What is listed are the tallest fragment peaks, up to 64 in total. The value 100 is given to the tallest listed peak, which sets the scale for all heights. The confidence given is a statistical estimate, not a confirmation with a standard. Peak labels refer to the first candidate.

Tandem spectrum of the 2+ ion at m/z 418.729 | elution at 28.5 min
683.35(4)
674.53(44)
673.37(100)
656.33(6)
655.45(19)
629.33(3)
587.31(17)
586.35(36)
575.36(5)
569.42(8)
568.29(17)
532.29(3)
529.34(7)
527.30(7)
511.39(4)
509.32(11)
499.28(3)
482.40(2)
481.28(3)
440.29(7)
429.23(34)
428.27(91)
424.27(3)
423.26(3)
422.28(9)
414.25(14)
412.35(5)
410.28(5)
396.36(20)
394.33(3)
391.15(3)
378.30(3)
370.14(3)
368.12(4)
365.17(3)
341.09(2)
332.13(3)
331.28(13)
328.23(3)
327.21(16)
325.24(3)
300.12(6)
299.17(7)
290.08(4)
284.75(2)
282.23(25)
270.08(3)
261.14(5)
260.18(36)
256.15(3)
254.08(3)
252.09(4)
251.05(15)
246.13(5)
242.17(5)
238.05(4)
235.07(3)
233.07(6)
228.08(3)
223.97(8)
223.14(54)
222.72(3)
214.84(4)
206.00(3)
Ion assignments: 260.18 [y2 +LK], 331.28 [y3 +A], 428.27 [y4 +P], 529.34 [y5 +T], 586.35 [y6 +G], 673.37 [y7 +S], 251.05 [b2 +YS], 242.17 [y2-18], 568.29 [y6-18], 655.45 [y7-18], 233.07 [b2-18], 290.08 [b3-18], 391.15 [b4-18], 223.14 [a2], 429.23 [y4 iso1], 569.42 [y6-18 iso1], 587.31 [y6 iso1], 674.53 [y7 iso1]
Proposed sequence: YSGTPALK
Probability: 99%
Modifications: none; Calculated monoisotopic mass: 835.4440 Da; Explained intensity: 67%; Bond coverage: 6 of 7; Measured neutral mass: 835.443 Da; Peptide ends: one end was not made by the enzyme; Residues whose order the peaks leave open: L7-K8

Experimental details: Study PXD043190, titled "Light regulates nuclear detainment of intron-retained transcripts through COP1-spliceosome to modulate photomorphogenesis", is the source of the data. The sample comes from Arabidopsis thaliana. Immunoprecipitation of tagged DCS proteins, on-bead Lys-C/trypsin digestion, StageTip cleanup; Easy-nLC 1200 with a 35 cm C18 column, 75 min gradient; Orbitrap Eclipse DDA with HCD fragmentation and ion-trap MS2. Experimental condition: genotype: DCS5 overexpression (YFP tag); treatment: immunoprecipitation bait DCS5 (YFP tag). Cleavage enzyme: trypsin. Fragmentation: HCD. Fragment masses are of low resolution, good to about 0.5 m/z.